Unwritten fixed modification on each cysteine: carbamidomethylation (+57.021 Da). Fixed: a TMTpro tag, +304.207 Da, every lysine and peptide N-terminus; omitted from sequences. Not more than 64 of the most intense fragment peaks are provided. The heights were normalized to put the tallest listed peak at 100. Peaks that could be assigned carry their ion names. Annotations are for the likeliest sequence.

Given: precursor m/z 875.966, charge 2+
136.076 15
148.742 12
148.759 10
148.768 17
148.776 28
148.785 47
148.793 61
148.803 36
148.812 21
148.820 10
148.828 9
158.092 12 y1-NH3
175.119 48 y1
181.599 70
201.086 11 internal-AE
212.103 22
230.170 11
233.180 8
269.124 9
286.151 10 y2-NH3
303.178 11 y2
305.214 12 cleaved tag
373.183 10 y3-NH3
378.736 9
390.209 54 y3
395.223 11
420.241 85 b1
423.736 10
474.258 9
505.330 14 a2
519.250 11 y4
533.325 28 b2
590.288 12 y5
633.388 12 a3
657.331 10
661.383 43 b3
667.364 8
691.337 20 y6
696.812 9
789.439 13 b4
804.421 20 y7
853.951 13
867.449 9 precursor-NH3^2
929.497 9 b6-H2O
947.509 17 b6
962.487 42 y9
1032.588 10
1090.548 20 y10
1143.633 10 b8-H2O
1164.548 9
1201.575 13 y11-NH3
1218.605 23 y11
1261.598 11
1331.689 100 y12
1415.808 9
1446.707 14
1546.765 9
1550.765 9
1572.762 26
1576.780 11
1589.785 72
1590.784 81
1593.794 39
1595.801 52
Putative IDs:
1. DLQQGTLTAESQR (firm, 99%)
Calculated mass: 1749.9182 Da | Intensity explained: 45% | Bonds covered: 11 of 12 | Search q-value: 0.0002 | Source protein: 2-oxo-4-hydroxy-4-carboxy-5-ureidoimidazoline decarboxylase (Urad, Q283N4) | Residues: 74-86 | Precursor neutral mass: 1749.917 Da

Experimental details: Sample: Mus musculus. Sample details: material: liver; mixed channels: liver from 8 mouse strains (129S1/SvImJ, A/J, C57BL/6J, CAST/EiJ, NOD/ShiLtJ, NZO/HlLtJ, PWK/PhJ, WSB/EiJ). enzyme=trypsin. For these measurements the instrument was Orbitrap Eclipse and fragmentation was done by HCD.